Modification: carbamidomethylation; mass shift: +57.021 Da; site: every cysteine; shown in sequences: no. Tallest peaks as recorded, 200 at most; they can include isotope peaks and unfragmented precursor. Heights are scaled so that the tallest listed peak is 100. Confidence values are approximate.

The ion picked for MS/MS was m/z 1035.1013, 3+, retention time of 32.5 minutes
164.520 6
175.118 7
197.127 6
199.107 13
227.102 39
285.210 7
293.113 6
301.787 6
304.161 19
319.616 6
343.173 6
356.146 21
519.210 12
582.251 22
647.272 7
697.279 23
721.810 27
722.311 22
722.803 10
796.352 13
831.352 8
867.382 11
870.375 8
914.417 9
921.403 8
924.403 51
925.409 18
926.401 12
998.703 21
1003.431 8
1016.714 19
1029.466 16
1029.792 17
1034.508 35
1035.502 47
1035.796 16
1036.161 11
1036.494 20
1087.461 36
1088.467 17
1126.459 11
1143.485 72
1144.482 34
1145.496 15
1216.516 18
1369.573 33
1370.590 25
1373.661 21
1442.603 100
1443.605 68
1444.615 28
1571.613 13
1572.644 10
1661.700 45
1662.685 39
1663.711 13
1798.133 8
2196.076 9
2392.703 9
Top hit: GERLDLDDNDPEYEPEEYGAVDYDER (prob. 99%)
Formula: C131H187N33O55
Mass error: -1.0 ppm
Share of listed intensity explained: 64%
Cleavages seen: 14 of 25
Precursor neutral mass: 3102.282 Da
Fragment matches:
175.118 → y_1
304.161 → y_2
582.251 → y_4
697.279 → y_5
796.352 → y_6
867.382 → y_7
924.403 → y_8
1087.461 → y_9
1216.516 → y_10
1442.603 → y_12
721.810 → y_12++
343.173 → b_3
914.417 → b_8
1143.485 → b_10
1369.573 → b_12
1661.700 → b_14
831.352 → b_14++
1126.459 → b_10-NH3
199.107 → int. PE-CO
227.102 → int. PE
293.113 → int. EY
356.146 → int. EPE
519.210 → int. PEYE
722.311 → y_12++ iso1
925.409 → y_8 iso1
1088.467 → y_9 iso1
1144.482 → b_10 iso1
1443.605 → y_12 iso1
1444.615 → y_12 iso2

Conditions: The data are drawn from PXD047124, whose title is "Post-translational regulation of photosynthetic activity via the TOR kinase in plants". Sample organism: Nicotiana benthamiana. Experimental condition: material: leaf. Enzymatic digestion was performed using trypsin. Spectra were acquired by HCD fragmentation; the instrument was Q Exactive.